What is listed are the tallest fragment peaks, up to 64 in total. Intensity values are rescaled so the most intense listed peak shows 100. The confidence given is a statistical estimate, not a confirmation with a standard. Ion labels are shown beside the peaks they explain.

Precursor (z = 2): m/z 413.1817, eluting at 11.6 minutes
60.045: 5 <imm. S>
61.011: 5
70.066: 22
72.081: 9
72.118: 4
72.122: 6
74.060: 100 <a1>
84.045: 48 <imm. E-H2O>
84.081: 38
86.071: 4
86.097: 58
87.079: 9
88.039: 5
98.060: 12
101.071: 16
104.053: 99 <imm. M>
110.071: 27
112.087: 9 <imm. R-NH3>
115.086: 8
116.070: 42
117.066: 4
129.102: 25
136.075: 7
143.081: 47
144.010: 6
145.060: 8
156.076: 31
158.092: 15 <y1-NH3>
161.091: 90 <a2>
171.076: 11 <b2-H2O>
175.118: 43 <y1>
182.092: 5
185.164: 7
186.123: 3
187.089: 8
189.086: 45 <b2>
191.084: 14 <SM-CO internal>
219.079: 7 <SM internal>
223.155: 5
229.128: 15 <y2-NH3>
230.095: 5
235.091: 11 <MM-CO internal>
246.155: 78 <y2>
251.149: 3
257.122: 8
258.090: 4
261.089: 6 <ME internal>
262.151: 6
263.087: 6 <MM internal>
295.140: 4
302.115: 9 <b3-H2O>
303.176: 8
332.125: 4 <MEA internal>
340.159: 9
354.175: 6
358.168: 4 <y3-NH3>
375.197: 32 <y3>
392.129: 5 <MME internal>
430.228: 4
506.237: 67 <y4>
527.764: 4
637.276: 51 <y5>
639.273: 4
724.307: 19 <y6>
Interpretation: TSMMEAR
Confidence: 0.99
Formula: C31H56N10O12S2 | Calculated monoisotopic mass: 824.3521 Da | Intensity explained: 62% | Bonds covered: 6 of 6 | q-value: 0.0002 | Source protein: Bifunctional uridylyltransferase/uridylyl-removing enzyme (glnD, A0A0K2GAR8) | Residues: 149-155 | Neutral mass: 824.349 Da

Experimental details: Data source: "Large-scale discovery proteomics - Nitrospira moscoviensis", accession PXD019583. Sample species: Nitrospira moscoviensis. Experimental condition: run type: fraction series; strain: M-1; genome: NZ_CP011801.1; material: cells; medium: NOB mineral salts medium with nitrite; setting: membrane bioreactor, steady state; extract: soluble protein fraction, high pH reversed-phase fractionated; fraction: high pH fraction 2. Peptides were produced with trypsin as the protease. Measurements were performed with Q Exactive as the instrument.